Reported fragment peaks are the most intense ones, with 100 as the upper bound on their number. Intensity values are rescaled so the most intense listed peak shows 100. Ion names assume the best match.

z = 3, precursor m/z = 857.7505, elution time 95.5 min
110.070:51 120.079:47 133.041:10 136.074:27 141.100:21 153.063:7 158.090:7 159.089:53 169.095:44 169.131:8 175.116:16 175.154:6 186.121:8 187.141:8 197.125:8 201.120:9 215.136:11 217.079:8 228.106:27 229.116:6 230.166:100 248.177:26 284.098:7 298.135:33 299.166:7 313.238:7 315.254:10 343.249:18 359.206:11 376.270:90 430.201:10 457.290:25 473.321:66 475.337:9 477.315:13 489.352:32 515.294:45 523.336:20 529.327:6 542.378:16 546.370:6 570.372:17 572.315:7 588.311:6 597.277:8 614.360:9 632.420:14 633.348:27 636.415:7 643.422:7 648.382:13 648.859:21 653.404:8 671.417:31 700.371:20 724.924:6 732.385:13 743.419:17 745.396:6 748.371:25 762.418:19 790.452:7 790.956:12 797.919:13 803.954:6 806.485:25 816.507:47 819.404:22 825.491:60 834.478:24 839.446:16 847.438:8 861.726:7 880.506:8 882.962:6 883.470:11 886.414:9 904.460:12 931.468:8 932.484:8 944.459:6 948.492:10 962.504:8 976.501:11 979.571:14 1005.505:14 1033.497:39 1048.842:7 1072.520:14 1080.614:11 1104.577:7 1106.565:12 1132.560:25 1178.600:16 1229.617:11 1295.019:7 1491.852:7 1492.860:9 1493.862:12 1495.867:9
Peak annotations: {"376.270": "y1", "477.315": "y2", "648.382": "y4", "762.418": "y5", "948.492": "y6", "1106.565": "y8", "343.249": "b1", "515.294": "b3", "572.315": "b4", "700.371": "b5", "847.438": "b6", "904.460": "b7", "1033.497": "b8", "1132.560": "b9", "745.396": "y5-NH3", "931.468": "y6-NH3", "315.254": "a1", "1005.505": "a8", "1104.577": "a9", "120.079": "imm(F)", "159.089": "imm(W)", "230.166": "tag ion"}
Putative peptide: (+229.16)-LGN(+0.98)GQFGEVWM(+15.99)GTWNGNTK(+229.16), probable, 85%; else (+229.16)-LGN(+0.98)GQFGEVW(+15.99)MGTWNGNTK(+229.16), outside chance, 10%
Modifications: a TMT 6/10/11-plex tag on the N-terminus, deamidation on N3, oxidation on M11 and a TMT 6/10/11-plex tag on K19; Formula: C109[13C]8H173N27[15N]2O34S; Monoisotopic mass: 2570.2630 Da; Mass error: -12.9 ppm; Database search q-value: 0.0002; Protein's organism: Mus musculus; Residues whose order the peaks leave open: G2-N3, W10-M11, G12-T13, G16-N17

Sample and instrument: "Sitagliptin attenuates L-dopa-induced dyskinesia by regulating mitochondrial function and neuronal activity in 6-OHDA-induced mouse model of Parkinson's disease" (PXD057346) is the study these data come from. The sample was prepared from Mus musculus. Striatal proteins digested on S-Trap with trypsin/LysC, TMT 11-plex labelled, pooled, high-pH reversed-phase fractionated into 24 fractions; nanoLC on C18 with Orbitrap Exploris 240 plus FAIMS Pro (CV -45/-60), HCD MS/MS. Experimental condition: run type: fraction series; material: striatum; mixed conditions: vehicle + L-dopa and sitagliptin + L-dopa; fraction: fraction 09. Digest: trypsin. Setup: Orbitrap Exploris 240, HCD.